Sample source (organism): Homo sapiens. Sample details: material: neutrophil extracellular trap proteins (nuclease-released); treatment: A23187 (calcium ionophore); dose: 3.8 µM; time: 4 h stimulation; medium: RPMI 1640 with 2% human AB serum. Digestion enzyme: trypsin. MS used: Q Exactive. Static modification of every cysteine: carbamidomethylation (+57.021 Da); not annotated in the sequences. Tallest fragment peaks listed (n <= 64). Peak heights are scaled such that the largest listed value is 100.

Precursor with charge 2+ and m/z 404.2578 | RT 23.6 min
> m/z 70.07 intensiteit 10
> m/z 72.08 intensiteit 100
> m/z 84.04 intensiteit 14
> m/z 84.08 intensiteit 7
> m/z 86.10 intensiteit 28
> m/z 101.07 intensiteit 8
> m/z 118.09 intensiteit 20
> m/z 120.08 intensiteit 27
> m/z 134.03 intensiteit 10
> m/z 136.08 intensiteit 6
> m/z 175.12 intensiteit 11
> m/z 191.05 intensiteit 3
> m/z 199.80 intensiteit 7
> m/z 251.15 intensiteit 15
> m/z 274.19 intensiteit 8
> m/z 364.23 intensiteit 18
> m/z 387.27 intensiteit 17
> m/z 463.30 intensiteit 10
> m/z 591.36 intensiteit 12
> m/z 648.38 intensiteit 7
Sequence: LHIVQVV
Confidence in the match: confident, 98%
PTMs: none; Calculated monoisotopic mass: 806.5014 Da; Explained intensity: 67%; Backbone bonds with an ion: 5 of 6; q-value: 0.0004; Source protein: Chloride intracellular channel protein 1 (CLIC1, O00299); Position in protein: 184-190; Observed mass: 806.501 Da; Termini: one end was not made by the enzyme; Order not fixed by the main ion series: L1-H2
Assignments:
> m/z 70.07 intensiteit 10 "unknown"
> m/z 72.08 intensiteit 100 "imm(V)"
> m/z 84.04 intensiteit 14 "imm(Q-NH3)"
> m/z 84.08 intensiteit 7 "unknown"
> m/z 86.10 intensiteit 28 "imm(L/I)"
> m/z 101.07 intensiteit 8 "imm(Q)"
> m/z 118.09 intensiteit 20 "y1"
> m/z 120.08 intensiteit 27 "unknown"
> m/z 134.03 intensiteit 10 "unknown"
> m/z 136.08 intensiteit 6 "unknown"
> m/z 175.12 intensiteit 11 "unknown"
> m/z 191.05 intensiteit 3 "unknown"
> m/z 199.80 intensiteit 7 "unknown"
> m/z 251.15 intensiteit 15 "b2"
> m/z 274.19 intensiteit 8 "unknown"
> m/z 364.23 intensiteit 18 "b3"
> m/z 387.27 intensiteit 17 "unknown"
> m/z 463.30 intensiteit 10 "b4"
> m/z 591.36 intensiteit 12 "b5"
> m/z 648.38 intensiteit 7 "unknown"